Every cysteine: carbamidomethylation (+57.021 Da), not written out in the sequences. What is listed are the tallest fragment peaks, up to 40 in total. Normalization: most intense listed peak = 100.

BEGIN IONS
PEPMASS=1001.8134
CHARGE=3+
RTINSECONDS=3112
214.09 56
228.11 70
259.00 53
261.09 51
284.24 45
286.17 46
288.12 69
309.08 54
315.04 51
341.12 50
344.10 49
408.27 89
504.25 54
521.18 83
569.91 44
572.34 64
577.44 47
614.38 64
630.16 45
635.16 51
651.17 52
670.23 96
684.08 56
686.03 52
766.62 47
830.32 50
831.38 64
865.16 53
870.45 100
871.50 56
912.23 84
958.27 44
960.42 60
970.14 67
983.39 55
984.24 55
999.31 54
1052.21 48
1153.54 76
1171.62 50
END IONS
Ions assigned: 261.09 is b5++ | 309.08 is b3+ | 408.27 is b4+ | 521.18 is b5+ | 684.08 is b6+ | 686.03 is y13++ | 870.45 is y7+ | 871.50 is y7+ M+1 | 912.23 is b8+ | 999.31 is y8+ or b9+ | 1171.62 is b11+
Ranked matches:
#1 NGHVIYLDSATWYLSGGGLESM(ox)TQM(ox)IK (0.90)
Theoretical neutral mass: 3002.4154 Da
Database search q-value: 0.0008
From protein: Petrobactin-binding protein YclQ (yclQ, P94421)
Protein's organism: Bacillus subtilis
Order taken from the database: N1-H3, L7-D8, S9-T11, W12-L14, S15-E20, S21-K27

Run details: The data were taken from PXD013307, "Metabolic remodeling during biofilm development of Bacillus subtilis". The sample is from Bacillus subtilis subsp. subtilis NCIB 3610 = ATCC 6051 = DSM 10. Cell pellets lysed in 6 M guanidine HCl with heating, methanol precipitation, reduction/alkylation (TCEP/CAA) in urea, overnight trypsin digestion, Strata-X desalting; peptides analysed by nanoLC-MS/MS on Orbitrap instruments. Sample conditions: strain: NCIB 3610; material: pellicle biofilm cells; time: 28 h. Enzyme used for proteolysis: trypsin. These are HCD spectra. Fragments were measured at unit resolution, so match them within 0.5 m/z.